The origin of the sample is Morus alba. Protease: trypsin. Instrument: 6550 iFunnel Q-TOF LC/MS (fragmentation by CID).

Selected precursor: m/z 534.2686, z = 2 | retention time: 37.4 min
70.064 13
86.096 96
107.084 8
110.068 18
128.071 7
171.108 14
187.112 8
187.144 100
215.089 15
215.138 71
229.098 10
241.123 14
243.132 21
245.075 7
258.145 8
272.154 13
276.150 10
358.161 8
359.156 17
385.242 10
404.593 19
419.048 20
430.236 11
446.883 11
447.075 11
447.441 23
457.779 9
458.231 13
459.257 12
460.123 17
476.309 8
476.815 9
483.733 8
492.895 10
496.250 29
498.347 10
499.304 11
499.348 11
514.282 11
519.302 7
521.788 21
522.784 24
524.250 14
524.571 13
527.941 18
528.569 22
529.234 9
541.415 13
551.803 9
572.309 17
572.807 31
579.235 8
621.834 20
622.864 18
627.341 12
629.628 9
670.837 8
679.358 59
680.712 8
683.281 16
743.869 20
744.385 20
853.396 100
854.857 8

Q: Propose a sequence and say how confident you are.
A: TLGLEYDEK 95%

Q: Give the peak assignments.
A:
  276.15 y2
  683.28 y5
  853.40 y7
  483.73 y8++
  215.14 b2
  272.15 b3
  385.24 b4
  514.28 b5
  258.15 y2-H2O
  187.14 a2
  86.10 imm(L/I)

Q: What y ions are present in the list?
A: y2, y5, y7 and y8.

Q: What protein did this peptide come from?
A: Prohibitin (L484_017655, W9S8G3, Morus notabilis), residues 114 to 122.

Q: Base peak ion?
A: m/z 853.396 represents y7, namely the last 7 residues (GLEYDEK), charge 1+.